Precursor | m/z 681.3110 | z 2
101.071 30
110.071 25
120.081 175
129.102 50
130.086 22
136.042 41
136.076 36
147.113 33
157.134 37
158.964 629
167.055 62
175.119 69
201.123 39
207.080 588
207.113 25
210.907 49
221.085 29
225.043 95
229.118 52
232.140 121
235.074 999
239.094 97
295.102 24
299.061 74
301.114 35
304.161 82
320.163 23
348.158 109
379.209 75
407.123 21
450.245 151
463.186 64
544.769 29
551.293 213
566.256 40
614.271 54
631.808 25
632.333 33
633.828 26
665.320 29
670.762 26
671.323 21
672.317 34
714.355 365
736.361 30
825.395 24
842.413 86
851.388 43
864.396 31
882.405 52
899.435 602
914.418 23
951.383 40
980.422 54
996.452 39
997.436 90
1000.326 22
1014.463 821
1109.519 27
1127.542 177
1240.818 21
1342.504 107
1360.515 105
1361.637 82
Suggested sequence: M(diox)ALDGQYTAFGR (prob. 85%)
Modified residues: dioxidation on M1
Elemental formula: C58H88N16O20S
Monoisotopic mass: 1360.6082 Da
Precursor mass error: -0.5 ppm
Share of listed intensity explained: 69%
Backbone bonds with an ion: 10 of 11
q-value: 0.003
Protein's organism: Nitrososphaera viennensis
Neutral mass: 1360.607 Da
Residues the ladder does not order: M1-A2
Ion assignments: 101.071: immonium Q, 120.081: immonium F, 136.042: a1, 136.076: immonium Y, 175.119: y1, 201.123: int LD-CO, 207.080: a2, 229.118: int LD, 232.140: y2, 235.074: b2, 301.114: int DGQ, 320.163: a3, 348.158: b3, 379.209: y3, 450.245: y4, 463.186: b4, 551.293: y5, 714.355: y6, 825.395: y7-NH3, 842.413: y7, 882.405: y8-NH3, 899.435: y8, 996.452: y9-H2O, 997.436: y9-NH3, 1014.463: y9, 1127.542: y10

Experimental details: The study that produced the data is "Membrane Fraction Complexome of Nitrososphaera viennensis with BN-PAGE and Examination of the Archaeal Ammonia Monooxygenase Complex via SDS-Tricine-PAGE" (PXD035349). The sample derives from Nitrososphaera viennensis EN76. Sample details: strain: EN76; material: membrane fraction; medium: freshwater medium with ammonium chloride and pyruvate; setting: continuous bioreactor culture; extract: n-dodecyl-beta-D-maltoside solubilised membrane proteins, gel bands. The proteins underwent trypsin digestion. Measurements were performed with Q Exactive HF as the instrument. Note that fragments of known charge are reported as if singly charged.